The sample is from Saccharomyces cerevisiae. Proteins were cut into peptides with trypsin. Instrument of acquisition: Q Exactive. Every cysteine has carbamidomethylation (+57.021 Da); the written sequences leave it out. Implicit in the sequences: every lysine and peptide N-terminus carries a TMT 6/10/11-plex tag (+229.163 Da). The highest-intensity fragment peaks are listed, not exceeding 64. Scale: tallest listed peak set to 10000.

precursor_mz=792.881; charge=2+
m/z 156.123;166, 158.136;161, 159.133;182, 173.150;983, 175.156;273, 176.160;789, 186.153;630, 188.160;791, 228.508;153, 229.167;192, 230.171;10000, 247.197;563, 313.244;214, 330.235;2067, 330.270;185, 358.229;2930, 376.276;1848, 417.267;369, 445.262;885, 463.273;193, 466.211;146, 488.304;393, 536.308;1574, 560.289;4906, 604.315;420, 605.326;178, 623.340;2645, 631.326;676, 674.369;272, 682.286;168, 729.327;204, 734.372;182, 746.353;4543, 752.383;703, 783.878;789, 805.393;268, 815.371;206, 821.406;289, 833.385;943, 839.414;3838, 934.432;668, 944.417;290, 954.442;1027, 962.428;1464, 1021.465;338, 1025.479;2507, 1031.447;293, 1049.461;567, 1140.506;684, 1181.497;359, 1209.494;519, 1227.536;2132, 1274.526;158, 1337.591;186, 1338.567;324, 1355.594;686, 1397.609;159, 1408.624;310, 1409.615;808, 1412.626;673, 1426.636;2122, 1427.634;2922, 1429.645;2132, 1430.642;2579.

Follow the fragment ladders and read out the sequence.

The neutral mass calculated from the precursor m/z 792.881 and charge 2+ is 1583.747 Da.

Here is the y series, read from the C-terminus and starting from water plus a proton (19.018):
y1 376.276: +357.258 = K(+229.16)
y2 536.308: +160.032 = C(+57.02)
y3 623.340: +87.032 = S
y4 752.383: +129.043 = E
y5 839.414: +87.031 = S
y6 954.442: +115.028 = D
y7 1025.479: +71.037 = A
y8 1140.506: +115.027 = D
y9 1227.536: +87.030 = S
Intact peptide (MH+) less the final y ion: 357.22 = Q with the terminal +229.16

Reading the b ions from the N-terminus, with a proton (1.007) as the start:
b1 358.229: +357.222 = Q with the terminal +229.16
b2 445.262: +87.033 = S
b3 560.289: +115.027 = D
b4 631.326: +71.037 = A
b5 746.353: +115.027 = D
b6 833.385: +87.032 = S
b7 962.428: +129.043 = E
b8 1049.461: +87.033 = S
b9 1209.494: +160.033 = C(+57.02)
MH+ less water exceeds the last b ion by 357.25, corresponding to K(+229.16)

The matching sequence is QSDADSESCK, which has a calculated mass of 1583.750 Da.

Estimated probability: 0.99
Explained peaks: {"tag ion": 230.171, "a1": 330.235, "b1": 358.229, "y1": 376.276, "a2": 417.267, "b2": 445.262, "y2": 536.308, "b3": 560.289, "y3-H2O": 605.326, "y3": 623.340, "b4": 631.326, "b5-NH3": 729.327, "y4-H2O": 734.372, "b5": 746.353, "y4": 752.383, "precursor-H2O(2+)": 783.878, "a6": 805.393, "b6-H2O": 815.371, "y5-H2O": 821.406, "b6": 833.385, "y5": 839.414, "a7": 934.432, "b7-H2O": 944.417, "y6": 954.442, "b7": 962.428, "a8": 1021.465, "y7": 1025.479, "b8-H2O": 1031.447, "b8": 1049.461, "y8": 1140.506, "a9": 1181.497, "b9": 1209.494, "y9": 1227.536}